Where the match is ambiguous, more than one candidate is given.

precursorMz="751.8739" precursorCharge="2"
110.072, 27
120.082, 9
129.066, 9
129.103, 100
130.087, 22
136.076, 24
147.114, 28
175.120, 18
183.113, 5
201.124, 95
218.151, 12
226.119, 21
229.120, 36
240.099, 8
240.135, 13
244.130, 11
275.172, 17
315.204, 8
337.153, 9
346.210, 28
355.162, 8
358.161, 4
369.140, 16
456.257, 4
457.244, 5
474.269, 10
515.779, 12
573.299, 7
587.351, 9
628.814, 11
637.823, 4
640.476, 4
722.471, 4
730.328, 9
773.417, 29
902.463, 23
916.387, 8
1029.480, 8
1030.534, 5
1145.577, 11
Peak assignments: 129.103 y(1)-H2O | 201.124 a(2) | 229.120 b(2) | 773.417 y(8) | 346.210 y(4) | 147.114 y(1) | 902.463 y(9) | 130.087 y(1)-NH3 | 275.172 y(3) | 515.779 y(10) 2+ | 218.151 y(2) | 628.814 y(12)-H2O 2+ | 244.130 DK internal | 1145.577 y(11) | 474.269 y(5) | 730.328 b(6) | 129.066 AG internal | 587.351 y(6) | 1029.480 b(9) | 916.387 b(8) | 573.299 y(11) 2+ | 457.244 y(5)-NH3 | 358.161 b(3) | 637.823 y(12) 2+
Assignment: DLEDKEGEIQAGAK (0.99)
Mods: none; Intensity explained: 74%; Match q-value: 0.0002; Species: Homo sapiens; Residues the ladder does not order: D1-L2, G7-E8

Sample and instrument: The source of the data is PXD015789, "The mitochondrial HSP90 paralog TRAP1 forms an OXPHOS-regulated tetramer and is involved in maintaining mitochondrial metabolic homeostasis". Material from Homo sapiens was analysed. The study maps the interactome of the mitochondrial HSP90 paralog TRAP1 in HEK293T cells to see how its ATPase activity affects binding to mitochondrial proteins. Wild-type TRAP1 and ATPase mutants (low-activity E115A/R402A, hyperactive ΔStrap), plus GST-tagged TRAP1 and GST alone, were used as baits on mitochondrial lysates. Triplicate pull-downs were compared with duplicate controls. HEK293T cells transfected with TRAP1 constructs; mitochondrial lysate immunoprecipitation; SDS-PAGE (4-12%), in-gel trypsin digestion of two fractions; nanoLC (UltiMate 3000, PicoFrit, 3-36% acetonitrile gradient) on Q Exactive. Experimental condition: strain: HEK293T; material: mitochondrial lysate pull-down; treatment: bait: TRAP1 wild type. Protein cleavage by trypsin. The spectra come from Q Exactive, and fragmentation was by HCD.